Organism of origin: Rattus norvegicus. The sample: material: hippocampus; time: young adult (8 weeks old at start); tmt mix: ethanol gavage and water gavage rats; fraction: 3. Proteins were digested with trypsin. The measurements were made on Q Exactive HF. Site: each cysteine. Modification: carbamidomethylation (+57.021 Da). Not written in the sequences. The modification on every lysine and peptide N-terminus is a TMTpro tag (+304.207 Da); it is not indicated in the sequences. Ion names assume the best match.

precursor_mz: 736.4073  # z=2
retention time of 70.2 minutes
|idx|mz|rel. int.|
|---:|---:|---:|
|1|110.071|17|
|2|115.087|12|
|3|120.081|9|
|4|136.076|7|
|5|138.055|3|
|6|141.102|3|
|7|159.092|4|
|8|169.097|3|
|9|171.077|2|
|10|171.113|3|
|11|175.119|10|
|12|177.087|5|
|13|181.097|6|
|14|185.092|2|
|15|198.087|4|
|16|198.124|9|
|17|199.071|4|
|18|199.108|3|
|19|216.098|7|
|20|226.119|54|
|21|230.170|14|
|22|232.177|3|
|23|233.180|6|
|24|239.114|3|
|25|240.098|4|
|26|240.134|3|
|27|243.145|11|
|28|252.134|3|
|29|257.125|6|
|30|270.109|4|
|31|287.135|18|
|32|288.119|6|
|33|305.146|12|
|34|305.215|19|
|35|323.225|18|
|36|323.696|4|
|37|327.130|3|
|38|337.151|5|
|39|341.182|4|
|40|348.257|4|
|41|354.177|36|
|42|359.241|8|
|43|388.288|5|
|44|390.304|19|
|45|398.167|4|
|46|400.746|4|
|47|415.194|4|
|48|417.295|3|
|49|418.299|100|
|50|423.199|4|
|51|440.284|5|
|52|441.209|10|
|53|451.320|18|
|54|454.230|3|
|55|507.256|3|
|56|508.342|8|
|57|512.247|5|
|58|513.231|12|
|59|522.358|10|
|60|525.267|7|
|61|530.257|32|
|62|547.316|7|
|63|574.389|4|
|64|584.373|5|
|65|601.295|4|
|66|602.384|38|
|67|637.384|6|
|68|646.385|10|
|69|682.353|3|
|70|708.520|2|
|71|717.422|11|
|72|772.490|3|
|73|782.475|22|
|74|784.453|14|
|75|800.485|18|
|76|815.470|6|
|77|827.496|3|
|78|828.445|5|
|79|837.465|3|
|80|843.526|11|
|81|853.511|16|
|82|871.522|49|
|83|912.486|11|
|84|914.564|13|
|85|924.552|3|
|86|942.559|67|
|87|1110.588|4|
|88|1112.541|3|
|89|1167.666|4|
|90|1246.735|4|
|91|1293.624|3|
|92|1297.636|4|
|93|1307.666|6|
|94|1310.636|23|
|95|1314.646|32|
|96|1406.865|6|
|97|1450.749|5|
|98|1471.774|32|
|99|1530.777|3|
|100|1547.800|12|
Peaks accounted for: y2 = 177.087, y3 = 305.146, y5 = 530.257, y6 = 601.295, b1 = 418.299, b3 = 602.384, b5 = 800.485, b6 = 871.522, b7 = 942.559, b9 = 1167.666, y3-H2O = 287.135, y3-NH3 = 288.119, y4-H2O = 415.194, y5-H2O = 512.247, y5-NH3 = 513.231, b3-H2O = 584.373, b5-H2O = 782.475, b6-H2O = 853.511, b7-H2O = 924.552, a1 = 390.304, a3 = 574.389, a5 = 772.490, a6 = 843.526, a7 = 914.564, int AP-CO = 141.102, int AP = 169.097, int PT-CO = 171.113, int PT-H2O = 181.097, int PS = 185.092, int QS-H2O = 198.087, int PQ-CO = 198.124, int PT = 199.108, int QS = 216.098, int PQ = 226.119, int AAP = 240.134, int QQ = 257.125, int PTAA = 341.182, int PQQ = 354.177, int PQQS = 441.209, int PSPTA = 454.230, int PSPTAA = 525.267, intact tag = 305.215
Peptide: LPSPTAAPQQSA
Confidence: confident
Modified residues: only the fixed ones
Molecular formula: C58[13C]7H107N15[15N]2O21
Theoretical neutral mass: 1470.8003 Da
Matched intensity: 60%
Cleavages seen: 7 of 11
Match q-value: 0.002
Cleavage: one end was not made by the enzyme
Order not fixed by the main ion series: P2-S3, P4-T5, P8-Q9, S11-A12